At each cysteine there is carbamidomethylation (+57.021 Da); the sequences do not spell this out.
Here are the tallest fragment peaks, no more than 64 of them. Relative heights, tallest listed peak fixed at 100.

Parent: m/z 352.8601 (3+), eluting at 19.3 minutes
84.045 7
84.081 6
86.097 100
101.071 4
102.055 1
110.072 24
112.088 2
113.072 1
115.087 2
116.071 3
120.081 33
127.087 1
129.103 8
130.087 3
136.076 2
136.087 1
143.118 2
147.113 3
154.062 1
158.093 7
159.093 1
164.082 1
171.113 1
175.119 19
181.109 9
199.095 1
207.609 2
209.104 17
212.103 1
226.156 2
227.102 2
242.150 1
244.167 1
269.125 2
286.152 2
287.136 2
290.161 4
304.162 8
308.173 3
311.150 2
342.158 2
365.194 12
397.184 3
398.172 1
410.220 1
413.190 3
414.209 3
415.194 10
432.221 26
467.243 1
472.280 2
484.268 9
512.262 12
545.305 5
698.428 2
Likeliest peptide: HAVGFIQER
Probability correct: 99%
Modifications: none | Molecular formula: C47H73N15O13 | Backbone bonds with an ion: 7 of 8 | Neutral mass: 1055.558 Da
Annotation: 86.097 imm. L/I; 120.081 imm. F; 432.221 y3; 110.072 imm. H; 175.119 y1; 209.104 b2; 365.194 b4; 512.262 b5; 415.194 y3-NH3; 484.268 a5; 181.109 a2; 304.162 y2; 84.045 imm. E-H2O; 158.093 y1-NH3; 545.305 y4; 101.071 imm. Q; 290.161 b3-H2O; 414.209 y3-H2O; 308.173 b3; 143.118 AV-CO internal; 286.152 y2-H2O; 112.088 imm. R-NH3; 287.136 y2-NH3; 207.609 y3-H2O++; 102.055 imm. E; 171.113 AV internal; 242.150 IQ internal

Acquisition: For digestion, trypsin was used. Measured on Q Exactive HF.